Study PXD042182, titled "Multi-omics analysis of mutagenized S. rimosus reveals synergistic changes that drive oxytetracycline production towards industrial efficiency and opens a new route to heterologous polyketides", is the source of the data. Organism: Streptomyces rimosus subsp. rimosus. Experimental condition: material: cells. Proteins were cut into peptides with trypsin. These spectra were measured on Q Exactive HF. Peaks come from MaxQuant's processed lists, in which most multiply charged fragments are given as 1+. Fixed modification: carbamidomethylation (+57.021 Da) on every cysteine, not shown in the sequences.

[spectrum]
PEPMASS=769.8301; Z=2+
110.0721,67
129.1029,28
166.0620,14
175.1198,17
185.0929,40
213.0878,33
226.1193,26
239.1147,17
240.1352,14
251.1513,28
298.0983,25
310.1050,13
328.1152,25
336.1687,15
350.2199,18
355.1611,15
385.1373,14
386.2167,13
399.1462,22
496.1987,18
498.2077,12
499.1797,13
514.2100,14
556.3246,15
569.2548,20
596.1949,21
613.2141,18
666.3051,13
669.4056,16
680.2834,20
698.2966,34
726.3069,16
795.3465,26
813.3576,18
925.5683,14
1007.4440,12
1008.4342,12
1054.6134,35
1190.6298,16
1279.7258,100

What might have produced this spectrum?
DPDGNNIEAVCHTP
Probability: 99%

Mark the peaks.
110.0721 (immonium H), 185.0929 (a2), 213.0878 (b2), 239.1147 (internal-HT), 298.0983 (internal-CH), 310.1050 (b3-H2O), 328.1152 (b3), 336.1687 (y3-H2O), 385.1373 (b4), 399.1462 (internal-CHT), 496.1987 (y4-H2O), 499.1797 (b5), 514.2100 (y4), 569.2548 (y10-NH3(2+)), 596.1949 (b6-NH3), 666.3051 (y6-H2O), 726.3069 (b7), 795.3465 (y7-H2O), 813.3576 (y7), 1007.4440 (b10-H2O), 1008.4342 (b10-NH3)

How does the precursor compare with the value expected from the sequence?
From the calculated m/z, 769.8306, an error of -0.7 ppm follows.

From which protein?
Glyoxalase-like domain protein (SRIMR7_06465, A0ABY3YUS9), residues 108 to 121.

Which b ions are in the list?
b2, b3, b4, b5 and b7.

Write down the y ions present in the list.
y4 and y7.